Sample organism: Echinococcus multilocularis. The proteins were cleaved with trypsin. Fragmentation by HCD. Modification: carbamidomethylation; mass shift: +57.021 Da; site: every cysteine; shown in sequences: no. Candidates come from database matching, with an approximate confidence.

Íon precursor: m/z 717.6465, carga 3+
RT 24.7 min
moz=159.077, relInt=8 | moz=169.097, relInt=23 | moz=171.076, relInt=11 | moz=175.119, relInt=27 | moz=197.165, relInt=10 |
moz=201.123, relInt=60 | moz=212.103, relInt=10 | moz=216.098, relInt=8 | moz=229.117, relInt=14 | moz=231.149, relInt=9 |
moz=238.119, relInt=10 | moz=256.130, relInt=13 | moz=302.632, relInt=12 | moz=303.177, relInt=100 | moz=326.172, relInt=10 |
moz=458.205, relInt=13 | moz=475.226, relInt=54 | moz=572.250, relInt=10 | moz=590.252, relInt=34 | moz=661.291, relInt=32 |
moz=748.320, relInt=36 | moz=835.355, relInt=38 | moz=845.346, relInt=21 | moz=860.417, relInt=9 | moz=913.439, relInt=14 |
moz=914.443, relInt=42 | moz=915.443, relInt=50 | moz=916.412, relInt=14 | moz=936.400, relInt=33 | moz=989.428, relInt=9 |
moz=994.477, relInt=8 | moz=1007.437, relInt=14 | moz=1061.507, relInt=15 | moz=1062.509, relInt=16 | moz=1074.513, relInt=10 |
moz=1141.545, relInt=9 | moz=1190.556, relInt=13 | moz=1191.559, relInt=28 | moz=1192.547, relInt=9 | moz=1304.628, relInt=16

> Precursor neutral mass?
2149.918 Da. Working: subtract the proton mass 1.00728 from the m/z, then multiply by 3.

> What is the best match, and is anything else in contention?
1) DLPASMANTGDAATSSAN(deam)GDQR	0.99

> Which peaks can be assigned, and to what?
303.177: y2+, 201.123: a2+, 475.226: y4+, 835.355: y8+, 748.320: y7+, 590.252: y5+, 936.400: y9+, 661.291: y6+, 175.119: y1+, 169.097: int(PA), 1007.437: y10+, 229.117: b2+, 458.205: int(PASMA), 256.130: int(PAS), 238.119: y4++, 572.250: int(PASMAN), 326.172: b3+, 989.428: y10-H2O+, 216.098: int(NT), 159.077: int(AS)

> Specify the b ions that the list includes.
b2 and b3.